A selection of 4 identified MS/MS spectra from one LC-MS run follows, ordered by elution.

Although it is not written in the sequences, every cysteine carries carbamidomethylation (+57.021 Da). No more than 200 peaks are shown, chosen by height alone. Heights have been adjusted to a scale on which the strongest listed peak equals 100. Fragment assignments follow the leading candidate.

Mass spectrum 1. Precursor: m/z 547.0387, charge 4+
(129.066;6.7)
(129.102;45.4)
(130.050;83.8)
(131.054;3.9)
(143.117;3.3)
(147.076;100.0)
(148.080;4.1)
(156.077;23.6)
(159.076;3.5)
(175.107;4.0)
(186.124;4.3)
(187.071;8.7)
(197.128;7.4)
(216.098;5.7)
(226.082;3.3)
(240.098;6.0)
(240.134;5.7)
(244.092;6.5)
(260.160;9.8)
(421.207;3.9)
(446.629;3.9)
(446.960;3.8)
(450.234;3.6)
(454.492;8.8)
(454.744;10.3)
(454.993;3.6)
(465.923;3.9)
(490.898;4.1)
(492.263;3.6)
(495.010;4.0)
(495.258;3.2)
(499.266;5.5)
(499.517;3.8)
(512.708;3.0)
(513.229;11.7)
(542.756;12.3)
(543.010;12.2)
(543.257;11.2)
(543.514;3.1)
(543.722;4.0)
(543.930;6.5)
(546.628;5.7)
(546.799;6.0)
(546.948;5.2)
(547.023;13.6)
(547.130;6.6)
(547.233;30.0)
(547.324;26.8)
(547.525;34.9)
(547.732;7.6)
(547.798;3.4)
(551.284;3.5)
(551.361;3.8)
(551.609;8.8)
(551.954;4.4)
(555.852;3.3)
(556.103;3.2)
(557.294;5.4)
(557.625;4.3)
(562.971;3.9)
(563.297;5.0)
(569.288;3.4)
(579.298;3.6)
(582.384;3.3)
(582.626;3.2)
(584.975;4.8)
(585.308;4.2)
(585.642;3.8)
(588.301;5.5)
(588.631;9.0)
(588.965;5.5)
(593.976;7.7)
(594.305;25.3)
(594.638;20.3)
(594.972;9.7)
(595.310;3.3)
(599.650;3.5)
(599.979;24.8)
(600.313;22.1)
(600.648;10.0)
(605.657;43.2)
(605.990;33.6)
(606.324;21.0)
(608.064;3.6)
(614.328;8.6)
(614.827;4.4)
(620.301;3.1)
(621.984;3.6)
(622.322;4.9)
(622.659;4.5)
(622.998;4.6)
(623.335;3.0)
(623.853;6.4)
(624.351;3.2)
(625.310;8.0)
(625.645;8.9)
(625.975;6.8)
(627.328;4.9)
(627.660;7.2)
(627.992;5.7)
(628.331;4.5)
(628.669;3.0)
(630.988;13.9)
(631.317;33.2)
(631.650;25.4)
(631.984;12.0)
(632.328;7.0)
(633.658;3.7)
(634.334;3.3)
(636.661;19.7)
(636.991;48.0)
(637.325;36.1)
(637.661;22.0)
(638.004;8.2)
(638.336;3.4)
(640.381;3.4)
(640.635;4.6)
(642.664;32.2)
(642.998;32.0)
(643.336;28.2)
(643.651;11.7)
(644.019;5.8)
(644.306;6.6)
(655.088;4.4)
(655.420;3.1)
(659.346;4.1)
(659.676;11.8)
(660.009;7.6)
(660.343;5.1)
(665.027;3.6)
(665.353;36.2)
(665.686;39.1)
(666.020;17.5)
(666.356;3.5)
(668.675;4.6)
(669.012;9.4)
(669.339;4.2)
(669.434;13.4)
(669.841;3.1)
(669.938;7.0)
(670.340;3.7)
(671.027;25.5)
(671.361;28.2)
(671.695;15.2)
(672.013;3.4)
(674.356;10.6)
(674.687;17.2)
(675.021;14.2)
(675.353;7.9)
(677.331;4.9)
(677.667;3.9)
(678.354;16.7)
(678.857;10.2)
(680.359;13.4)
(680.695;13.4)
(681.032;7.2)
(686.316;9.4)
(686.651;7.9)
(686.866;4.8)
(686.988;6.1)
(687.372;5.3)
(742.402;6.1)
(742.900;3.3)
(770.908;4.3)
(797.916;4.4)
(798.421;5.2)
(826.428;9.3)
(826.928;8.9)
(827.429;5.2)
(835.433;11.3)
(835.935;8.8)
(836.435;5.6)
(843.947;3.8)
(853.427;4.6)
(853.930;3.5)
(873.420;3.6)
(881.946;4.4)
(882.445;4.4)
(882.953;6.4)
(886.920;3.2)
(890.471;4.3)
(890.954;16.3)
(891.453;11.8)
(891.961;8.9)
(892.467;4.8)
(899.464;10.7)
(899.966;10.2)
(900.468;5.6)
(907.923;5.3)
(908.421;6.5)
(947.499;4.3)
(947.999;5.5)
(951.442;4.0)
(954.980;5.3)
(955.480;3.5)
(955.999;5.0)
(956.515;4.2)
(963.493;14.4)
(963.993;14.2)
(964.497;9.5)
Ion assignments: y1+ at 147.076, y2+ at 260.160, b2+ at 244.092, b10++ at 614.328, b11++ at 678.354, b12++ at 742.402, b13++ at 770.908, b14++ at 835.433, b14+++ at 557.294, b15++ at 899.464, b15+++ at 599.979, b16++ at 963.493, b16+++ at 642.664, b17+++ at 680.359, y1-H2O+ at 129.066, y1-NH3+ at 130.050, b2-H2O+ at 226.082, b14-H2O++ at 826.428, b15-NH3++ at 890.954, b16-NH3++ at 954.980, a2+ at 216.098, y1-NH3+ isotope at 131.054, y1+ isotope at 148.080, b14+++ isotope at 557.625, b15+++ isotope at 600.313, b15+++ 2nd isotope at 600.648, b10++ isotope at 614.827, b16+++ isotope at 642.998, b16+++ 2nd isotope at 643.336, b11++ isotope at 678.857, b17+++ isotope at 680.695, b17+++ 2nd isotope at 681.032, b12++ isotope at 742.900, b14-H2O++ isotope at 826.928, b14-H2O++ 2nd isotope at 827.429, b14++ isotope at 835.935, b14++ 2nd isotope at 836.435, b15-NH3++ isotope at 891.453, b15-NH3++ 2nd isotope at 891.961, b15-NH3++ 3rd isotope at 892.467, b15++ isotope at 899.966, b15++ 2nd isotope at 900.468, b16-NH3++ isotope at 955.480, b16++ isotope at 963.993, b16++ 2nd isotope at 964.497
Peptide matches:
* NEEAKRRLTEQKGEQQIQ | firm, 99%
Monoisotopic mass: 2184.1247 Da; Backbone bonds with an ion: 9 of 17

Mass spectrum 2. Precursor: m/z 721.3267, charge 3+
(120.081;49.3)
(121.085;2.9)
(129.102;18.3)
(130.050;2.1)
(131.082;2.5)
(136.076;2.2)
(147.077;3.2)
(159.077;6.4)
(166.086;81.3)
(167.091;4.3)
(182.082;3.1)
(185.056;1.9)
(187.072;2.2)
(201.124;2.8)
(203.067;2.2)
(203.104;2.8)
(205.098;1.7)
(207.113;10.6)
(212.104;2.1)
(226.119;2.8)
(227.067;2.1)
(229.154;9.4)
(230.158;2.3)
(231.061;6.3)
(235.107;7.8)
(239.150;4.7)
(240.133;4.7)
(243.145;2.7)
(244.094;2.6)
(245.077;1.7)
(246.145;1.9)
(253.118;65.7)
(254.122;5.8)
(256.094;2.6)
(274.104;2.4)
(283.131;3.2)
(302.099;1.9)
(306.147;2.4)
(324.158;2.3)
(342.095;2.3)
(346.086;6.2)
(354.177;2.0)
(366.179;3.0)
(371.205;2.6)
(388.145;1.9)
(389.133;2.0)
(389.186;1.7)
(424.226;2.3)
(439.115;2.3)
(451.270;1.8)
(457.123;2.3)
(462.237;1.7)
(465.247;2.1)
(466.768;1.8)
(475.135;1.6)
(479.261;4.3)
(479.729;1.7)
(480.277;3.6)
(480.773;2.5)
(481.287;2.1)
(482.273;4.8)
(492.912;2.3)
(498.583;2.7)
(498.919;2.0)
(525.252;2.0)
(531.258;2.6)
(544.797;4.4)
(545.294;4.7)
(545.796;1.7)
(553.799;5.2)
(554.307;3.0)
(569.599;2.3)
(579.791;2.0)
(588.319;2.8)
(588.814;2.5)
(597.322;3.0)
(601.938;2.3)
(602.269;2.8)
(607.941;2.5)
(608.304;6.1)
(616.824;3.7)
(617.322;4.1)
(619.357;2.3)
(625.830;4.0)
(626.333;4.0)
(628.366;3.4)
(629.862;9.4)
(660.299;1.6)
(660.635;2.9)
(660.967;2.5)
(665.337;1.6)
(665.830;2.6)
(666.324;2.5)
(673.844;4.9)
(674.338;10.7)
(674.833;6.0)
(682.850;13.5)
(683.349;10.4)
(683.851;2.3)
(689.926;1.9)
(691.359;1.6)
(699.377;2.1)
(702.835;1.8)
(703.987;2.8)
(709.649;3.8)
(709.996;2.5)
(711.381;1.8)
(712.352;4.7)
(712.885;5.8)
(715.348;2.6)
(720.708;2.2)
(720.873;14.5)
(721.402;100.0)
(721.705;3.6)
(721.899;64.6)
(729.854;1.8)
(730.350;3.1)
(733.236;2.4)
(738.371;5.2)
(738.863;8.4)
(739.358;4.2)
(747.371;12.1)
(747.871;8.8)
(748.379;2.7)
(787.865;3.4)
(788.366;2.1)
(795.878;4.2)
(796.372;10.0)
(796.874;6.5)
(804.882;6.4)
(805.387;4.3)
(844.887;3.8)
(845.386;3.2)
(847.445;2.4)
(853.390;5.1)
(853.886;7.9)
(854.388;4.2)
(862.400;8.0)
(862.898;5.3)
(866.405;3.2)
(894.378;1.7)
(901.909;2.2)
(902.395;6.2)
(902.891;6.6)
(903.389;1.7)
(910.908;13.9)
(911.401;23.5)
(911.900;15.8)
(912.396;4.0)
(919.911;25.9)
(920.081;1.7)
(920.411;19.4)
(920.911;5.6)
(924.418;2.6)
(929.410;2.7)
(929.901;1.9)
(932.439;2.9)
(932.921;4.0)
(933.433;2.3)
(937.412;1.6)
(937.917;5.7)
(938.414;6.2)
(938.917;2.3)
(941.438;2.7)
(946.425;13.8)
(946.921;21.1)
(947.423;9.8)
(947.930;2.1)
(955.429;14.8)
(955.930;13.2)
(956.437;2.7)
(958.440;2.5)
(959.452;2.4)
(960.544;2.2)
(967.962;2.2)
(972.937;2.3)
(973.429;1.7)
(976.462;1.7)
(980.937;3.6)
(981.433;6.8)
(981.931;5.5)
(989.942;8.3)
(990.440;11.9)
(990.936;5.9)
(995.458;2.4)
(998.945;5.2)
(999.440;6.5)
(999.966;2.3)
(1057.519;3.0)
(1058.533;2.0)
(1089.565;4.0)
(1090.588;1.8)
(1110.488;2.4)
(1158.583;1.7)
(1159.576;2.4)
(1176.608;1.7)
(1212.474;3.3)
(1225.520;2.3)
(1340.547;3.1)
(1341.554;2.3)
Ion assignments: y1+ at 166.086, y2+ at 253.118, y3+ at 324.158, b3+ at 371.205, b10++ at 553.799, b11++ at 597.322, b12++ at 625.830, b13++ at 682.850, b14++ at 747.371, b15++ at 804.882, b16++ at 862.400, b17++ at 919.911, b18++ at 955.429, b19++ at 998.945, y2-H2O+ at 235.107, y3-H2O+ at 306.147, b2-H2O+ at 239.150, b2-NH3+ at 240.133, b2-H2O++ at 120.081, b3-NH3+ at 354.177, b4-H2O+ at 481.287, b4-NH3+ at 482.273, b8-NH3+ at 847.445, b8-NH3++ at 424.226, b9-H2O++ at 480.277, b10-NH3+ at 1089.565, b10-H2O++ at 544.797, b10-NH3++ at 545.294, b11-NH3+ at 1176.608, b12-H2O++ at 616.824, b13-H2O++ at 673.844, b13-NH3++ at 674.338, b14-H2O++ at 738.371, b14-NH3++ at 738.863, b15-H2O++ at 795.878, b15-NH3++ at 796.372, b16-H2O++ at 853.390, b16-NH3++ at 853.886, b17-H2O++ at 910.908, b17-NH3++ at 911.401, b18-H2O++ at 946.425, b18-NH3++ at 946.921, b19-H2O++ at 989.942, b19-NH3++ at 990.440, internal AS-CO at 131.082, internal AS at 159.077, internal DA at 187.072, internal DD-CO at 203.067, internal PN at 212.104, internal ED-H2O at 227.067, internal DD at 231.061, internal KN at 243.145, internal NE at 244.094, internal ED at 245.077, internal ESG-H2O at 256.094, internal ESG at 274.104, internal DDA at 302.099, internal DDD at 346.086, internal PGPN at 366.179, internal ESGN at 388.145, internal DDAS at 389.133, internal PGPNI at 479.261, internal PGPNIE at 608.304, y1+ isotope at 167.091, y2+ isotope at 254.122, b10-NH3++ isotope at 545.796, b12-H2O++ isotope at 617.322, b12++ isotope at 626.333, b13-NH3++ isotope at 674.833, b13++ isotope at 683.349, b13++ 2nd isotope at 683.851, b14-NH3++ isotope at 739.358, b14++ isotope at 747.871, b15-NH3++ isotope at 796.874, b15++ isotope at 805.387, b16-NH3++ isotope at 854.388, b16++ isotope at 862.898, b17-NH3++ isotope at 911.900, b17-NH3++ 2nd isotope at 912.396, b17++ isotope at 920.411, b17++ 2nd isotope at 920.911, b18-NH3++ isotope at 947.423, b18-NH3++ 2nd isotope at 947.930, b18++ isotope at 955.930, b18++ 2nd isotope at 956.437, b19-NH3++ isotope at 990.936, b19++ isotope at 999.440
Peptide matches:
* QKNKPGPNIESGNEDDDASF | firm, 99%
Monoisotopic mass: 2160.9560 Da; Backbone bonds with an ion: 11 of 19

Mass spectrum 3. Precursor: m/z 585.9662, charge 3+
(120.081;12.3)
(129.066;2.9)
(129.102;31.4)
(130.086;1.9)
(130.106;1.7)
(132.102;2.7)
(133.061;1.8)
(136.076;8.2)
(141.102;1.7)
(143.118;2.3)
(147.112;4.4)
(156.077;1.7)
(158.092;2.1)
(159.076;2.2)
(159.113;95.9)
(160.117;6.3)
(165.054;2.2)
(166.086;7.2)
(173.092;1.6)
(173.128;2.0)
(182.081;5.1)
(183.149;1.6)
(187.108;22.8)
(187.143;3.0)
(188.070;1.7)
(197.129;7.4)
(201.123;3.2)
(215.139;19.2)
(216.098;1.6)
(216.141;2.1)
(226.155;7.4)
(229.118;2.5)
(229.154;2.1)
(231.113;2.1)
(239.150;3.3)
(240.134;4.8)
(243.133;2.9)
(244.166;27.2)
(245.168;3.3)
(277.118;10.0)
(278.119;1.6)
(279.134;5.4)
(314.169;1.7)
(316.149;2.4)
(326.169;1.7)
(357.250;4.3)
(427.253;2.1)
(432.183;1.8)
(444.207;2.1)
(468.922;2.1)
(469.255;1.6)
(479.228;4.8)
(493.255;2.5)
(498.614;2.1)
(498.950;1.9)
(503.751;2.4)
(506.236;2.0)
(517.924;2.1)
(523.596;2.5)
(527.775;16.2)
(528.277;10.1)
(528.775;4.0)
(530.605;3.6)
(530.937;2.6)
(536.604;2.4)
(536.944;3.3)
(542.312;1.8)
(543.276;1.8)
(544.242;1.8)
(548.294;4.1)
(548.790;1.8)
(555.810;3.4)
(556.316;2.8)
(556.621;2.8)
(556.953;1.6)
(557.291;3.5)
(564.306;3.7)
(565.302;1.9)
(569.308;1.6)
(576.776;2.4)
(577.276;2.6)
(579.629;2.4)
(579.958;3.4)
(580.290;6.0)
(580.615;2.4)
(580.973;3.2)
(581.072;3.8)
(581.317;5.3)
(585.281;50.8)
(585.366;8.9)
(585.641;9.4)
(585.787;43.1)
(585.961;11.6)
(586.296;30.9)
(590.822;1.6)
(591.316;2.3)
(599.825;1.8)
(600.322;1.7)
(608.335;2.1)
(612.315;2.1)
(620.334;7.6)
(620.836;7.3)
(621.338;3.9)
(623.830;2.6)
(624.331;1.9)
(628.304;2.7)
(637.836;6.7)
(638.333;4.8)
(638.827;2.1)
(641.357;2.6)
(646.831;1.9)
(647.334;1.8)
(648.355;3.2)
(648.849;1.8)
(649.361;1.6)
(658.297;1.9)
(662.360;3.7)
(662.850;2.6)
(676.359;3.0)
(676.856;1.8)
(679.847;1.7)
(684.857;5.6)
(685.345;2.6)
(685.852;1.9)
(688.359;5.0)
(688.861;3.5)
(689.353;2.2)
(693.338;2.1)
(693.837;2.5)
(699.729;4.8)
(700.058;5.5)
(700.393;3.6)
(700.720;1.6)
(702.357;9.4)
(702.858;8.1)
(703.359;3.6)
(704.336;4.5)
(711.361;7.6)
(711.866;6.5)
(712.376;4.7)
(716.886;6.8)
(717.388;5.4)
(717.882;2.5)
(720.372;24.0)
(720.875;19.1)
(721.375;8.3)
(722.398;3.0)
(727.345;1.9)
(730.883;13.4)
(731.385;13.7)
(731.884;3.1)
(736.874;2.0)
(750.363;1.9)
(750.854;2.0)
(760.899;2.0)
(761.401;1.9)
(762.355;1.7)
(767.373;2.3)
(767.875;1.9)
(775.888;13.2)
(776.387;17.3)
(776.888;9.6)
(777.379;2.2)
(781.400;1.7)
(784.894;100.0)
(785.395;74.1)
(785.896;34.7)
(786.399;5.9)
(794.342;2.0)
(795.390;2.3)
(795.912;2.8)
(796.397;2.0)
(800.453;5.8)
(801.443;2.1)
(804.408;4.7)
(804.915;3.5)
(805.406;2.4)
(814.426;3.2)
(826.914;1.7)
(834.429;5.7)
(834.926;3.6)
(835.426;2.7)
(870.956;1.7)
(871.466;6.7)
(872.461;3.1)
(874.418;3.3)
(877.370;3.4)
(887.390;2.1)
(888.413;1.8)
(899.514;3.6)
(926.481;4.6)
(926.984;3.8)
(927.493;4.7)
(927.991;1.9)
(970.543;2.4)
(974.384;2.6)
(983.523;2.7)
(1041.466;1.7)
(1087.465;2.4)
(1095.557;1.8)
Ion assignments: y1+ at 166.086, y3+ at 432.183, y5+ at 628.304, y9++ at 555.810, y10++ at 620.334, y11++ at 684.857, y12++ at 720.372, y13++ at 784.894, y13+++ at 523.596, y14++ at 834.429, y14+++ at 556.621, b2+ at 187.108, b3+ at 316.149, b12++ at 662.360, b13++ at 730.883, y2-H2O+ at 277.118, y12-H2O++ at 711.361, y13-H2O++ at 775.888, y13-NH3++ at 776.387, a2+ at 159.113, p-H2O+++ at 579.629, p-NH3+++ at 579.958, internal PV at 197.129, internal VE-CO at 201.123, internal VE at 229.118, internal EERI at 528.277, Imm-F at 120.081, a2+ isotope at 160.117, y2-H2O+ isotope at 278.119, y9++ isotope at 556.316, y14+++ isotope at 556.953, p-NH3+++ isotope at 580.290, y10++ isotope at 620.836, y10++ 2nd isotope at 621.338, y12-H2O++ isotope at 711.866, y12++ isotope at 720.875, y12++ 2nd isotope at 721.375, b13++ isotope at 731.385, b13++ 2nd isotope at 731.884, y13-NH3++ isotope at 776.888, y13++ isotope at 785.395, y13++ 2nd isotope at 785.896, y13++ 3rd isotope at 786.399, y14++ isotope at 834.926, y14++ 2nd isotope at 835.426
Peptide matches:
* SVEAEERIGRPVHEF selected as M+1 | firm, 99%
Monoisotopic mass: 1753.8747 Da; Backbone bonds with an ion: 10 of 14

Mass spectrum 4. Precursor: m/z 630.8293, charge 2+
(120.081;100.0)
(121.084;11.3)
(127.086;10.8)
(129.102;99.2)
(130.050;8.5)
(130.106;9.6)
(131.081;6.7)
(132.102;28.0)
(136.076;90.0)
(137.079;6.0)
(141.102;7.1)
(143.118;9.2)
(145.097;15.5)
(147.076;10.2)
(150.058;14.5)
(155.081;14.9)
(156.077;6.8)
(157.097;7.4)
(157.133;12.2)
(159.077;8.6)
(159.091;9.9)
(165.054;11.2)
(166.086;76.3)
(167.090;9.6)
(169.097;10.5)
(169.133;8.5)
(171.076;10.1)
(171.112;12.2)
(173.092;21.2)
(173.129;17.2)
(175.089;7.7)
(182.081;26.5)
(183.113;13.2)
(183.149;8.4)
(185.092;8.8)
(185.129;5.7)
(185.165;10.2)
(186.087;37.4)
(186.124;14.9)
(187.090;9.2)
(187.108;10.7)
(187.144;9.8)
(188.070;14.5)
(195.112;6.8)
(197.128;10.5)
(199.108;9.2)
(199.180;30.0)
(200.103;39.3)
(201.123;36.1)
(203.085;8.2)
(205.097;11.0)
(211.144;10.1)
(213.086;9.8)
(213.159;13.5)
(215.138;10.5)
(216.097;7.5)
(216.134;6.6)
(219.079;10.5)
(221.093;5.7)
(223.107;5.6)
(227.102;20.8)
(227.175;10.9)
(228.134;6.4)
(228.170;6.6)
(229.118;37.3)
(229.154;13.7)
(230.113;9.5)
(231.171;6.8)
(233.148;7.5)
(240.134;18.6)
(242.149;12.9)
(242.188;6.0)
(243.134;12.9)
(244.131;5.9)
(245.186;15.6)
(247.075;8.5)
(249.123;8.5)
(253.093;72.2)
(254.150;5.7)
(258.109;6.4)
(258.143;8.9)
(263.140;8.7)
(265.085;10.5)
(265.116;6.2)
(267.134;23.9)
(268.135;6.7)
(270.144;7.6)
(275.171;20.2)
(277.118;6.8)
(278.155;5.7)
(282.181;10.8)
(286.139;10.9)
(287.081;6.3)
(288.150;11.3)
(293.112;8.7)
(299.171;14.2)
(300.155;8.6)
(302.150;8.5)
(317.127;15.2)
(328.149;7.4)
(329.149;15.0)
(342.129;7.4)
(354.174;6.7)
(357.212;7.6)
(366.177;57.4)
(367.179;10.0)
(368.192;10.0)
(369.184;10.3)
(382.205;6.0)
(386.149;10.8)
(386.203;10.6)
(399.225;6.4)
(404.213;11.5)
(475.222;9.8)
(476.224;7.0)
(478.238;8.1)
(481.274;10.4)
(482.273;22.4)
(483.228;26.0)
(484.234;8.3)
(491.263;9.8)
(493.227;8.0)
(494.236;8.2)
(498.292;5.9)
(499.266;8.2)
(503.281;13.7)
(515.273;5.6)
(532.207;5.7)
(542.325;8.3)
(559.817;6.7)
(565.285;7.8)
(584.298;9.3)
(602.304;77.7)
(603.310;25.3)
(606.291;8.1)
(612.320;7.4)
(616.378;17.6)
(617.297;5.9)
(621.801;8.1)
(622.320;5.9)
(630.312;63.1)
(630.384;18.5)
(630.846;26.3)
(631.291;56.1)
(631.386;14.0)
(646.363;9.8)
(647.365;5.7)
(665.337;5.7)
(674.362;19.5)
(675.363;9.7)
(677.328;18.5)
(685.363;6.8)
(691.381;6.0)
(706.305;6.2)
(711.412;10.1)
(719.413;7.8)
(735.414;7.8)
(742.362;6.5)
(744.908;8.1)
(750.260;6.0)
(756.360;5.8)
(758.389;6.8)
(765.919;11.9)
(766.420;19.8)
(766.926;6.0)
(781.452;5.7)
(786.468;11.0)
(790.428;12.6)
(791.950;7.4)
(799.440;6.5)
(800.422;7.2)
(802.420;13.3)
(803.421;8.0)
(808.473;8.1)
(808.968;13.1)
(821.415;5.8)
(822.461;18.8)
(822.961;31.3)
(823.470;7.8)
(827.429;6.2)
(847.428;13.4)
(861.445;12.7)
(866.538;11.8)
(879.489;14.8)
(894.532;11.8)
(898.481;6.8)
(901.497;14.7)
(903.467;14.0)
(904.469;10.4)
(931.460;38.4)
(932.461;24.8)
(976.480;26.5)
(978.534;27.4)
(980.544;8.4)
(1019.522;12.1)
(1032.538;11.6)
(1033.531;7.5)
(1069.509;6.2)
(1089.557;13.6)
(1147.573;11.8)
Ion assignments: y1+ at 147.076, y2+ at 275.171, y3+ at 404.213, y4+ at 503.281, y7+ at 786.468, y8+ at 901.497, y9+ at 1032.538, y10+ at 1147.573, b2+ at 229.118, b5+ at 532.207, y1-NH3+ at 130.050, y2-NH3+ at 258.143, y3-H2O+ at 386.203, y10-H2O++ at 565.285, a2+ at 201.123, p-NH3++ at 622.320
Peptide matches:
* LDMDGIIVEKQ | good, 90%
Monoisotopic mass: 1259.6431 Da; Backbone bonds with an ion: 9 of 10

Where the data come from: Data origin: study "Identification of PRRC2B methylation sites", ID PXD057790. The sample was sourced from Homo sapiens. The sample: strain: HEK 293T; extract: chymotrypsin digest. The digestion used chymotrypsin. MS instrument: Q Exactive | fragmentation: HCD.